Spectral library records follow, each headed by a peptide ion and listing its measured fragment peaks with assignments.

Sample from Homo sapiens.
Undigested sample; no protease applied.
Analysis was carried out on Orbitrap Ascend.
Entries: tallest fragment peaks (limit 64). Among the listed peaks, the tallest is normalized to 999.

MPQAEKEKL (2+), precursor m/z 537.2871
129.102 149
136.062 24
149.045 26
152.057 25
181.097 34
198.124 15 int. PQ-CO
201.106 56 a2
213.087 16
226.119 85 int. PQ
229.101 14 b2
240.134 74
246.181 19
260.197 43 y2
282.051 35
297.156 20 int. PQA
300.063 13
348.688 20
357.160 32 b3
371.230 13 y3-H2O
386.240 18 int. KEK
414.729 15 y7-NH3++
417.036 27
423.743 14
426.199 16 int. PQAE
441.160 14
445.157 19
458.226 25 int. AEKE
472.275 47
472.742 22
481.245 21
516.314 15
517.334 36 y4
528.779 12 parent-NH3++
529.244 12 a5
557.238 15 b5
561.095 72
565.089 45
569.258 28
586.320 38
597.114 19
646.378 39 y5
665.326 39
683.338 20 int. PQAEKE
697.355 17
699.405 19 y6-H2O
714.380 30
717.414 175 y6
794.404 29
809.430 14
811.433 287
814.377 40 b7
827.463 119 y7-H2O
828.449 117 y7-NH3
829.358 13
829.448 131
845.473 160 y7
846.449 25
907.491 54
924.516 45 y8-H2O
942.527 999 y8
944.512 26
960.479 88
1055.557 78
1073.568 836 parent
Reliability: secure

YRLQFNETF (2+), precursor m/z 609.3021
112.050 51
116.867 57
120.081 711 imm(F)
123.044 62
133.086 338
136.076 502 imm(Y)
137.060 78
139.563 57
165.055 70
166.087 443 y1
171.593 61
177.113 81
179.983 57
182.081 178
184.074 245
186.124 74
204.207 59
207.113 136
221.080 58
221.128 76
244.651 65
246.739 67
249.125 89 y2-H2O
249.159 69
258.372 69
261.132 78
265.155 71
267.134 282 y2
301.070 83
303.146 139 b2-NH3
305.157 67
320.172 142 b2
360.157 71
393.212 71
412.957 74
442.292 94
456.186 82
466.518 87
475.026 75
475.181 92
476.239 146 b7++
477.223 104
488.054 86
495.249 99
517.755 182 b8-H2O++
547.313 95
561.315 327 b4
563.330 95
591.221 123
597.264 196
603.424 88
708.383 168 b5
710.350 238
784.991 102
822.428 499 b6
839.393 220
923.476 194 a7
951.472 999 b7
953.431 901
1024.528 181 a8
1034.516 128 b8-H2O
1052.515 585 b8
Reliability: secure

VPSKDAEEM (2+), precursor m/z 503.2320
110.071 56
112.051 20
118.086 23
129.102 60
129.752 13
133.032 67
136.062 135
136.076 13
149.045 274
149.052 24
152.057 64
154.430 12
166.054 32
169.134 43 a2
171.077 13
173.092 16
182.082 22
197.128 33 b2
198.376 13
210.133 17
213.087 33
216.134 22
221.084 116
222.084 22
222.134 150
227.958 16
244.127 17
261.090 91 y2-H2O
281.051 891
299.062 282
299.109 126
313.186 26 int. PSK
326.967 39
327.966 14
330.060 28
341.018 91
344.976 111
348.070 22
359.027 37
387.224 16
406.696 27
415.038 329
428.217 20 int. PSKD
431.206 22
438.703 21
444.699 15
445.156 20 int. DAEE
445.193 34
454.199 113
454.747 18
579.083 24
628.294 45 int. PSKDAE
640.269 23
660.288 36
709.352 29 b7-H2O
722.302 21 y6
727.362 39 b7
729.341 27
757.337 339
777.316 26
809.332 182 y7
856.410 110 b8
906.388 999 y8
1006.455 84
Reliability: secure

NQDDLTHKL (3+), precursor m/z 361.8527
110.071 491 imm(H)
120.081 189
129.102 264
132.077 70
132.102 81 y1
136.039 153
136.076 122
139.050 68
159.092 154
167.045 86
178.134 53
181.061 55
184.072 62
185.056 95
188.049 259
188.071 68
190.123 67
195.088 48
195.102 71
199.131 139 y3++
201.123 242
209.056 153
226.083 60 b2-NH3
231.061 59
239.114 290
251.150 75
260.197 373 y2
261.051 68
265.045 59
266.161 261
282.072 53
291.123 66
306.073 57
309.134 110
324.083 74
331.165 67
344.123 56
367.209 137 int. THK
385.219 50
397.099 59
397.256 390 y3
417.211 73
438.127 195
480.292 110 y4-H2O
485.258 86 y8++
498.304 832 y4
578.294 65
595.318 53
604.320 46
611.391 380 y5
717.402 68
726.410 360 y6
782.428 81
805.421 198
820.386 65
831.448 79
841.440 318 y7
851.425 603
871.431 160
935.425 88 b8-NH3
952.478 215 y8-NH3
972.440 263
990.452 999
1007.481 210
Reliability: secure

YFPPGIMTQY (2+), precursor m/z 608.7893
119.049 75
120.081 359 imm(F)
123.044 55
133.086 152
136.076 748 imm(Y)
165.055 329
182.081 583 y1
184.073 729
195.077 48
205.101 59
215.086 72
215.140 52
221.084 59
225.043 66
229.156 44
230.114 181 int. TQ
240.171 69
247.109 137
252.134 82 int. PPG
268.167 60 int. PGI
283.144 714 a2
292.130 205 y2-H2O
293.113 598 y2-NH3
310.140 130 y2
331.178 56
337.224 140
343.144 110 int. MTQ-H2O
350.135 73
361.155 83 int. MTQ
365.219 479 int. PPGI
394.163 114 y3-NH3
411.190 59 y3
442.295 426
468.265 94
496.259 446 int. PPGIM
516.261 87
528.283 96
537.315 104
542.229 143 y4
548.241 51
579.297 241
597.308 78 int. PPGIMT
614.335 96
621.271 249
647.300 205
647.358 341 a6
675.351 497 b6
707.352 126
725.366 334
764.070 55
766.377 96
774.347 110
794.369 507
806.387 181 b7
809.392 84 y7
871.407 365
879.460 361
888.434 118 y8-H2O
889.417 125 b8-H2O
906.446 999 y8
1008.506 100
1035.502 100 b9
1036.494 556 y9-NH3
1215.632 747
Reliability: secure